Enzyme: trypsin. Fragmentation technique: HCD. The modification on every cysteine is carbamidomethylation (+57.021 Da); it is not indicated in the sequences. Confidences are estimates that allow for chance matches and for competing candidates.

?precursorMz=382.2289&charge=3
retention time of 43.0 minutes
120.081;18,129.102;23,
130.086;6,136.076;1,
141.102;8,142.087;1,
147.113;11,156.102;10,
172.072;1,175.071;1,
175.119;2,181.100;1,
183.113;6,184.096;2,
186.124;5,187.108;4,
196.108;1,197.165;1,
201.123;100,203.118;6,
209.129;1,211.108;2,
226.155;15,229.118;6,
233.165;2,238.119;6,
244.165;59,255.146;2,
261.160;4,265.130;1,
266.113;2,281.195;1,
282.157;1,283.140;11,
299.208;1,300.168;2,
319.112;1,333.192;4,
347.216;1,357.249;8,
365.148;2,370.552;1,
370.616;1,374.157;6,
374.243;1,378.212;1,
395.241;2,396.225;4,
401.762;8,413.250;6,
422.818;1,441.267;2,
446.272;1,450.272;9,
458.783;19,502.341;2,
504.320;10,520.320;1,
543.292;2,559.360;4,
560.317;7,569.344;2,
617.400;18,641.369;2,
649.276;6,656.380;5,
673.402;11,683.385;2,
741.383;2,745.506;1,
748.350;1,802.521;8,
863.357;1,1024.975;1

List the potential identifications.
DINGKLFLPK
Match confidence: 0.99
Alternative assignments: none in contention

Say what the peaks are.
a2 at 201.123, y2 at 244.165, y1-H2O at 129.102, y8++ at 458.783, y5 at 617.400, imm(F) at 120.081, y2-H2O at 226.155, y1 at 147.113, y4 at 504.320, y8-NH3++ at 450.272, y3 at 357.249, y7 at 802.521, y7++ at 401.762, int INGK at 413.250, b2 at 229.118, y1-NH3 at 130.086, int GK at 186.124, int LF at 261.160, int NGK at 300.168, int KLFL at 502.341, b2-H2O at 211.108, b6 at 641.369, int LF-CO at 233.165, int GKL at 299.208, y6 at 745.506, int LFL at 374.243, int NG at 172.072